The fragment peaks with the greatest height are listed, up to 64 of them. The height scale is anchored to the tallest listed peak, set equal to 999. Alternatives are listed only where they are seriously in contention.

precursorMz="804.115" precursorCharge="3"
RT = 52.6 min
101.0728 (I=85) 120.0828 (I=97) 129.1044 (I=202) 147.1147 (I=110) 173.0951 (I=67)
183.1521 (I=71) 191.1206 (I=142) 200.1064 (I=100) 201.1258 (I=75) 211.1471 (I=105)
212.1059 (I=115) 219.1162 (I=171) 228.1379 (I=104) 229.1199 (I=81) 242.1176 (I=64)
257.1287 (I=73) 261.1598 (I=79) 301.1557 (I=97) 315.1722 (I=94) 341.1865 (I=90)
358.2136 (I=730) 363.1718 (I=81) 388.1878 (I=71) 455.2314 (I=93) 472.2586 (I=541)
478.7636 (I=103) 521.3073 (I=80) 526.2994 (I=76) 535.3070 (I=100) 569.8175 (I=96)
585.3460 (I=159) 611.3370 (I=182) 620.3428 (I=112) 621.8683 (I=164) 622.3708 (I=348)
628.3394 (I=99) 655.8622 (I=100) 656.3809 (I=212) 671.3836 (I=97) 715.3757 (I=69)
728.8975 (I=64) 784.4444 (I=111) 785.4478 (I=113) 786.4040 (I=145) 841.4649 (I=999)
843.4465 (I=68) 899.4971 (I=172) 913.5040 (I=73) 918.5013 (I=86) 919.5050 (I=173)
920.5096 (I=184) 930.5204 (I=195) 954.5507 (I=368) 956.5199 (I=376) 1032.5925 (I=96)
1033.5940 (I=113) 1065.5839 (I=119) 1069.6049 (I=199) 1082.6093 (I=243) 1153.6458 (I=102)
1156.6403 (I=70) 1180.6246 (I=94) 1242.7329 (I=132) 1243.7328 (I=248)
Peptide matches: {"IDGDKVSALGLSTAQIGQAINPNK": "99%"}
Molecular formula: C103H176N30O36; Theoretical neutral mass: 2409.2864 Da; Backbone bonds with an ion: 19 of 23; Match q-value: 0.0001
Identified fragments: y1 (147.1147) | y2 (261.1598) | y3 (358.2136) | y4 (472.2586) | y5 (585.3460) | y6 (656.3809) | y7 (784.4444) | y8 (841.4649) | y9 (954.5507) | y10 (1082.6093) | y11 (1153.6458) | b2 (229.1199) | b6 (628.3394) | b7 (715.3757) | b8 (786.4040) | b9 (899.4971) | b10 (956.5199) | b10^2 (478.7636) | b11 (1069.6049) | b11^2 (535.3070) | b12 (1156.6403) | b15^2 (728.8975) | b16^2 (785.4478) | b19^2 (913.5040) | y1-H2O (129.1044) | y3-NH3 (341.1865) | y4-NH3 (455.2314) | y10-NH3 (1065.5839) | b11-H2O^2 (526.2994) | b12-H2O^2 (569.8175) | b13-H2O^2 (620.3428) | b14-H2O^2 (655.8622) | a2 (201.1258) | TA internal (173.0951) | AQ internal (200.1064) | NP internal (212.1059) | IN internal (228.1379) | GQA internal (257.1287) | GDK internal (301.1557) | STAQ internal (388.1878) | imm. Q (101.0728)

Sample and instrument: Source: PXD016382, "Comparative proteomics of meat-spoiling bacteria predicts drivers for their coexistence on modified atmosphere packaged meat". Experimental condition: material: bacterial cells; medium: meat simulation medium; time: exponential growth phase. Protein cleavage by trypsin. Acquisition: HCD on Q Exactive HF-X.